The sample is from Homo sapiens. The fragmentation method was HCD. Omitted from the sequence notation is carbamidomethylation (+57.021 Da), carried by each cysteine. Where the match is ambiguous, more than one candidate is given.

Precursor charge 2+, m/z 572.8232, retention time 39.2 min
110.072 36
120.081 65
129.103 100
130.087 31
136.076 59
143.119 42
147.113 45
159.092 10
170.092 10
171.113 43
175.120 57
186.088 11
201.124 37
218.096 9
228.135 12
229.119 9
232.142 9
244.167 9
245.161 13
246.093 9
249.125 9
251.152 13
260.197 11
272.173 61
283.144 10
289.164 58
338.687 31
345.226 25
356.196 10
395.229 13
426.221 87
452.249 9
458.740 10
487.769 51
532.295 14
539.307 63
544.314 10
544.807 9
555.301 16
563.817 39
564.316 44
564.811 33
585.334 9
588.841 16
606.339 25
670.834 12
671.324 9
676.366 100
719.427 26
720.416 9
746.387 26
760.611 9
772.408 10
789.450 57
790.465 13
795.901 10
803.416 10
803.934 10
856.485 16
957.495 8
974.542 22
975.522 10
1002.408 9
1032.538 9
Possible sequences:
  GLGQLHLHGGR, 99%
PTMs: none | Formula: C49H81N19O13 | Taxon: Homo sapiens | Residues whose order the peaks leave open: none
Peaks accounted for:
110.072 36 imm(H)
120.081 65 unassigned
129.103 100 unassigned
130.087 31 unassigned
136.076 59 unassigned
143.119 42 a2
147.113 45 unassigned
159.092 10 unassigned
170.092 10 unassigned
171.113 43 b2
175.120 57 y1
186.088 11 GQ internal
201.124 37 unassigned
218.096 9 unassigned
228.135 12 b3
229.119 9 unassigned
232.142 9 y2
244.167 9 unassigned
245.161 13 unassigned
246.093 9 unassigned
249.125 9 unassigned
251.152 13 LH internal
260.197 11 unassigned
272.173 61 unassigned
283.144 10 unassigned
289.164 58 y3
338.687 31 y6++
345.226 25 unassigned
356.196 10 b4
395.229 13 y7++
426.221 87 y4
452.249 9 b5-NH3
458.740 10 unassigned
487.769 51 y9++
532.295 14 unassigned
539.307 63 y5
544.314 10 y10++
544.807 9 unassigned
555.301 16 unassigned
563.817 39 precursor-H2O++
564.316 44 precursor-NH3++
564.811 33 unassigned
585.334 9 unassigned
588.841 16 unassigned
606.339 25 b6
670.834 12 unassigned
671.324 9 unassigned
676.366 100 y6
719.427 26 b7
720.416 9 unassigned
746.387 26 unassigned
760.611 9 unassigned
772.408 10 unassigned
789.450 57 y7
790.465 13 unassigned
795.901 10 unassigned
803.416 10 unassigned
803.934 10 unassigned
856.485 16 b8
957.495 8 y9-NH3
974.542 22 y9
975.522 10 unassigned
1002.408 9 unassigned
1032.538 9 unassigned